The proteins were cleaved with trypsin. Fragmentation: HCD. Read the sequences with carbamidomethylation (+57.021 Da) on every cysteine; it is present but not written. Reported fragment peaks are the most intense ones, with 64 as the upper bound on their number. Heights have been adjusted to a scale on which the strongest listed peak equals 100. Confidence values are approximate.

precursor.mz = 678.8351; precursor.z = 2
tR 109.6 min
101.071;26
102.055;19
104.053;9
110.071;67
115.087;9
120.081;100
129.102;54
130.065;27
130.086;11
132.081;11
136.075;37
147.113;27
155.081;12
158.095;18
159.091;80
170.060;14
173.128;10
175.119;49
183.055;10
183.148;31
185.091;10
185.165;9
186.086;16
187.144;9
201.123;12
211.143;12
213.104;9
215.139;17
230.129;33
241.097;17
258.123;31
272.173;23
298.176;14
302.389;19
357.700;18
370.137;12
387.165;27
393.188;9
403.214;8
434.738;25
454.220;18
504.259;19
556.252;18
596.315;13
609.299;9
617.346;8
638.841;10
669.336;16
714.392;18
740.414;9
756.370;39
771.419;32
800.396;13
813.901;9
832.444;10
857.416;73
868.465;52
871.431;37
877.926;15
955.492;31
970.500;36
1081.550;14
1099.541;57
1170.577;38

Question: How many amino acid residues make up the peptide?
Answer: It contains 11 residues.

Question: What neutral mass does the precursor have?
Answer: 1355.656 Da, the result of (m/z minus 1.00728) times 2.

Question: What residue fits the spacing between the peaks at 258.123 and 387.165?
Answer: A gap of 129.042 fits glutamate (E), residue mass 129.043.

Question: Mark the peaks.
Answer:
175.12,y1 +R
393.19,y3 +SM
556.25,y4 +Y
669.34,y5 +L
756.37,y6 +S
857.42,y7 +T
970.50,y8 +L
1099.54,y9 +E
1170.58,y10 +A
258.12,b2 +WA
387.17,b3 +E
158.10,y1-NH3
230.13,a2
102.06,immonium E
104.05,immonium M
136.08,immonium Y
159.09,immonium W

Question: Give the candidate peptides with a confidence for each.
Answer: WAELTSLYSMR (secure, 99%)
Another precursor seems to contribute: KDEWGLAAPISPGPLTPMR, 3+, precursor 679.36. Ions: y3 403.21, y4 504.26, y5 617.35, y6 714.39, y7 771.42, b7 800.40, y8 868.47, b8 871.43, y9 955.49